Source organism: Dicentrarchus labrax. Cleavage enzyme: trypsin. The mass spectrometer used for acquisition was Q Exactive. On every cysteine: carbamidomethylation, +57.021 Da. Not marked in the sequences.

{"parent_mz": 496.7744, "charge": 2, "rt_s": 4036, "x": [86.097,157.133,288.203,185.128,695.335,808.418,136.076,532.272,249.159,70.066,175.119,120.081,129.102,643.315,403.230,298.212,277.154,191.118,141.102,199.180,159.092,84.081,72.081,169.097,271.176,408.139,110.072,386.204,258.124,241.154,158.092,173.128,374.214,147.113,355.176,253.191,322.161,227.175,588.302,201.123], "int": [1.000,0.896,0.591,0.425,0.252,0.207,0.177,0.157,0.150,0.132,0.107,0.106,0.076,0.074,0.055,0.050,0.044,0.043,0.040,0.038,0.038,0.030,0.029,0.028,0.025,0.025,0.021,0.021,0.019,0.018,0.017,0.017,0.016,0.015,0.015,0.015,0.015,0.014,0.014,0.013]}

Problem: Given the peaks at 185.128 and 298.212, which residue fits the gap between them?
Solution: The gap amounts to 113.084; the matching residue is leucine or isoleucine (L/I) at residue mass 113.084.

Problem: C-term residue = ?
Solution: Arginine (R).

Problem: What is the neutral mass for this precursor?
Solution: Mass (neutral) 991.534 Da, computed as (m/z − 1.00728) × 2.

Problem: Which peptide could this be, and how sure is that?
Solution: AILYEDLR [0.99]

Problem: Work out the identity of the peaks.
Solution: 86.097: imm L/I, 136.076: imm Y, 157.133: a2, 158.092: y1-NH3, 175.119: y1, 185.128: b2, 199.180: int. IL-CO, 227.175: int. IL, 249.159: int. LY-CO, 258.124: y4-NH3^2+, 271.176: y2-NH3, 277.154: int. LY, 288.203: y2, 298.212: b3, 386.204: y3-NH3, 403.230: y3, 408.139: int. YED, 532.272: y4, 695.335: y5, 808.418: y6

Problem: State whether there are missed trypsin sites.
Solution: Zero.

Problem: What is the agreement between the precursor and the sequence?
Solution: The deviation from the calculated m/z of 496.7742 is +0.4 ppm.

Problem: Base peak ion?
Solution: That's imm L/I at m/z 86.097, in other words the immonium ion of leucine or isoleucine.

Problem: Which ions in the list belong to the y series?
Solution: y1, y2, y3, y4, y5 and y6.